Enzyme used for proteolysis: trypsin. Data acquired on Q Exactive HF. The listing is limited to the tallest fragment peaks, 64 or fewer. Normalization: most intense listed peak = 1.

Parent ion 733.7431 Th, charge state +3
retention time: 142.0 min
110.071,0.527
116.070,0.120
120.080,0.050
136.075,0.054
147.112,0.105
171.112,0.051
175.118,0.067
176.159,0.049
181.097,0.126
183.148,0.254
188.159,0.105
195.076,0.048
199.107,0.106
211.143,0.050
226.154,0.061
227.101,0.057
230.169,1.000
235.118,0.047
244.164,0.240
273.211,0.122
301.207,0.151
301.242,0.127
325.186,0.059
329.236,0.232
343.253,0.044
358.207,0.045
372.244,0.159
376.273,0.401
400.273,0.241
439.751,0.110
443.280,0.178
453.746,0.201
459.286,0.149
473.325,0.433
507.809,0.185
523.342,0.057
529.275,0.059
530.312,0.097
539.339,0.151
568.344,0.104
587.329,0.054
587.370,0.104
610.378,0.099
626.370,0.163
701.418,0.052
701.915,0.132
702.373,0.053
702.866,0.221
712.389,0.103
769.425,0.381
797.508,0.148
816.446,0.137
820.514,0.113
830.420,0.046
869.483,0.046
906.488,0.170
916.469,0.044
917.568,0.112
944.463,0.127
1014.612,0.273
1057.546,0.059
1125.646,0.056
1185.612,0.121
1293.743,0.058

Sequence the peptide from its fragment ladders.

In neutral form, the 3+ precursor at m/z 733.7431 has a mass of 2198.207 Da.

With water plus a proton (19.018) as the starting point, the y ladder from the C-terminus reads:
y1 376.273: +357.255 = K(+229.16)
y2 539.339: +163.066 = Y
y3 610.378: +71.039 = A
y5 820.514: +210.136 = a gap consistent with L/I + P
y6 917.568: +97.054 = P
y7 1014.612: +97.044 = P
Interval from the last y ion to the full peptide (MH+): 1184.60 = an unread stretch

In the b series, reading runs from the N-terminus and begins at a proton (1.007):
b1 301.207: +300.200 = A with the terminal +229.16
b2 372.244: +71.037 = A
b3 443.280: +71.036 = A
b4 530.312: +87.032 = S
b5 587.329: +57.017 = G
b7 830.420: +243.091 = a gap consistent with D + Q, or E + N, or G + W
b8 944.463: +114.043 = N
b9 1057.546: +113.083 = L/I
b10 1185.612: +128.066 = Q

Putting the steps together: [TMT6plex]-AAASG[gap 243.091]NLQPP[gap 210.136]AYK[TMT6plex]. This is not a full sequence. Leu and Ile weigh the same, so both are written L.

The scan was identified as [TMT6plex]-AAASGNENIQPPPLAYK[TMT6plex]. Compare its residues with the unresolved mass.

- NE: calculated 243.086, observed 243.091
- PL: calculated 210.137, observed 210.136
Calculated mass 2198.210 Da; observed 2198.207 Da.

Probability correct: 0.99
Peak identities: 136.075 = Y immonium, 230.169 = intact tag, 273.211 = a1, 301.207 = b1, 372.244 = b2, 376.273 = y1, 443.280 = b3, 459.286 = y6^2, 507.809 = y7^2, 530.312 = b4, 539.339 = y2, 587.329 = b5, 610.378 = y3, 820.514 = y5, 830.420 = b7, 916.469 = a8, 917.568 = y6, 944.463 = b8, 1014.612 = y7, 1057.546 = b9, 1125.646 = y8-NH3, 1185.612 = b10